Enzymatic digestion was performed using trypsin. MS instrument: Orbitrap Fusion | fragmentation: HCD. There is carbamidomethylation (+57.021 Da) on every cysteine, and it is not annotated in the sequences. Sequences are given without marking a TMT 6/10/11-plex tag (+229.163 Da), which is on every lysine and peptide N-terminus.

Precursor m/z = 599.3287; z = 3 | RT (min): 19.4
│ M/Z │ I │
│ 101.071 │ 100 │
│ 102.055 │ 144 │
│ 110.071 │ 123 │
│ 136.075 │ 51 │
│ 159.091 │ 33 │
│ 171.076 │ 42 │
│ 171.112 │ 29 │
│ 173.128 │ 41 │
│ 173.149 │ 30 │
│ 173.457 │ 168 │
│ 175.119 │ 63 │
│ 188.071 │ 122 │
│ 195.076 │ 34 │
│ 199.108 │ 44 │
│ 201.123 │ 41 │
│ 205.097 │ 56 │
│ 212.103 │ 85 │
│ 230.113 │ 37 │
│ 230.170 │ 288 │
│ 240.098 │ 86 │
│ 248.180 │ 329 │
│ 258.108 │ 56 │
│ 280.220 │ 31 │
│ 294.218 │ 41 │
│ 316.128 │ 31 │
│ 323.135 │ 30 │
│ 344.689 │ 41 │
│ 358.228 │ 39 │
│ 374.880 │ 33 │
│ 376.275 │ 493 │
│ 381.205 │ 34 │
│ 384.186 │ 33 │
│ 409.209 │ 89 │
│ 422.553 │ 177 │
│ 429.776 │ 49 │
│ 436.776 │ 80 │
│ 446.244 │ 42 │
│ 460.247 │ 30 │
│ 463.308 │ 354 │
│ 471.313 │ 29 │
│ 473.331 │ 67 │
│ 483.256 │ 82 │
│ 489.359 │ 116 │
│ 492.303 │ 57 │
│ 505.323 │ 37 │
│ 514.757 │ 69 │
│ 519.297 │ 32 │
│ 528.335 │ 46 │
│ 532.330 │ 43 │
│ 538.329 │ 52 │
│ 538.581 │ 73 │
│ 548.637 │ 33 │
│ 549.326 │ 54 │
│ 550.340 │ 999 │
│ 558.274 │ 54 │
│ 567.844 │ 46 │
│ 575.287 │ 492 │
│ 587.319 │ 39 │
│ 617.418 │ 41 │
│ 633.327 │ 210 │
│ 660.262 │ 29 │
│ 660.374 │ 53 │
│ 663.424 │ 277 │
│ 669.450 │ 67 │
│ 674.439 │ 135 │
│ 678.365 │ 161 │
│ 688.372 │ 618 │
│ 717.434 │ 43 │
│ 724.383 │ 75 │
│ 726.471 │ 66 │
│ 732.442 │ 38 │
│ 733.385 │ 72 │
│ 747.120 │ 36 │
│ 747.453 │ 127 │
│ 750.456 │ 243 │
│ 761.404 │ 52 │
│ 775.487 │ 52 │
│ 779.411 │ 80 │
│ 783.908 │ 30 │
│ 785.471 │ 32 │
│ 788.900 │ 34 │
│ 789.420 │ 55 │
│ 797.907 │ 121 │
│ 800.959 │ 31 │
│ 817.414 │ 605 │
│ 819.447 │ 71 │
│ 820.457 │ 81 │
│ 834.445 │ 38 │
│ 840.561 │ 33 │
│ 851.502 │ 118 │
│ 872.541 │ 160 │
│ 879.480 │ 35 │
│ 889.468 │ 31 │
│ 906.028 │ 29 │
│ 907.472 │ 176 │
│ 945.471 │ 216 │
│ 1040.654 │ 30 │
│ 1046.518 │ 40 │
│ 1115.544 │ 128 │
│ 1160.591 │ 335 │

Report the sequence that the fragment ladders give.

The precursor has m/z 599.3287 and charge 3+, which gives a neutral mass of 1794.964 Da.

y-ion ladder, read starting at the C-terminus, from H2O plus a proton (19.018):
y1 376.275: +357.257 = K(+229.16)
y2 463.308: +87.033 = S
y3 550.340: +87.032 = S
y4 663.424: +113.084 = L/I
y5 750.456: +87.032 = S
y6 851.502: +101.046 = T
How far from the last y ion to MH+? 944.47 = a gap that this step does not resolve

Starting from a proton (1.007), the b series reads from the N-terminus:
b2 446.244: +445.237 = maybe D + T, or E + S, after taking off the terminal +229.16; order not shown
b3 575.287: +129.043 = E
b4 688.372: +113.085 = L/I
b5 817.414: +129.042 = E
b6 945.471: +128.057 = Q
b7 1046.518: +101.047 = T

Result: [gap 445.237]ELEQTSLSSK, incomplete where a mass is shown. Each L may be isoleucine.

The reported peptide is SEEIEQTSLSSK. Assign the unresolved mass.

445.237: (tmt)-SE, 445.238 by calculation
Whole peptide: calculated 1794.962 Da, measured 1794.964.

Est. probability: 0.99
Assignments:
mz,ion
101.071,imm Q
102.055,imm E
173.128,int. SL-CO
201.123,int. SL
212.103,int. QT-H2O
230.113,int. QT
230.170,intact tag
240.098,int. EQ-H2O
258.108,int. EQ
376.275,y1
446.244,b2
463.308,y2
532.330,y3-H2O
550.340,y3
575.287,b3
660.374,a4
663.424,y4
688.372,b4
732.442,y5-H2O
750.456,y5
789.420,a5
817.414,b5
851.502,y6
945.471,b6
1046.518,b7
1115.544,b8-H2O